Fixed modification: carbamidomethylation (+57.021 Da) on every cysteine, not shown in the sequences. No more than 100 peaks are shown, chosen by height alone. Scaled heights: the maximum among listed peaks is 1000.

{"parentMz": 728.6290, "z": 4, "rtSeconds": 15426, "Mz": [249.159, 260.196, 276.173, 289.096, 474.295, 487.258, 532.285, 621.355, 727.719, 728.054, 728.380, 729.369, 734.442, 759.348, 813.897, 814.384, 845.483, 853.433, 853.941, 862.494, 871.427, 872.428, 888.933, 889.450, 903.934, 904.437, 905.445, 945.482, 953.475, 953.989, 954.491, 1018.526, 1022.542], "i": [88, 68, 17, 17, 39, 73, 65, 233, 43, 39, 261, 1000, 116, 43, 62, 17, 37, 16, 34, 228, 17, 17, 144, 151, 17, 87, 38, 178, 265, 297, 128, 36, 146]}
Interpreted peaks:
* 260.196 = y2
* 289.096 = int. CQ
* 474.295 = y4
* 532.285 = b5
* 621.355 = y5
* 734.442 = y6
* 845.483 = y7-NH3
* 853.433 = b15++
* 862.494 = y7
* 888.933 = b16++
* 945.482 = b17++
* 1018.526 = b9
* 1022.542 = y8
Top candidate: AKQGFPFELISDKDEALCQLFDVIK (fairly high, 90%)
Mods: only the fixed ones; Calculated monoisotopic mass: 2910.4837 Da; Explained intensity: 33%; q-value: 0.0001; Residues whose order the peaks leave open: A1-F5, P6-L9, I10-E15, D22-V23, I24-K25

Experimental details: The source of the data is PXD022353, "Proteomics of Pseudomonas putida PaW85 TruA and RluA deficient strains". The sample under study is from Pseudomonas putida KT2440. Experimental condition: strain: PaW85 (KT2440 isogenic); material: whole cells; genotype: rluA deletion; medium: M9 glucose + casamino acids; time: mid-log phase. The peptides result from digestion with trypsin. The measurements were made on LTQ Orbitrap XL.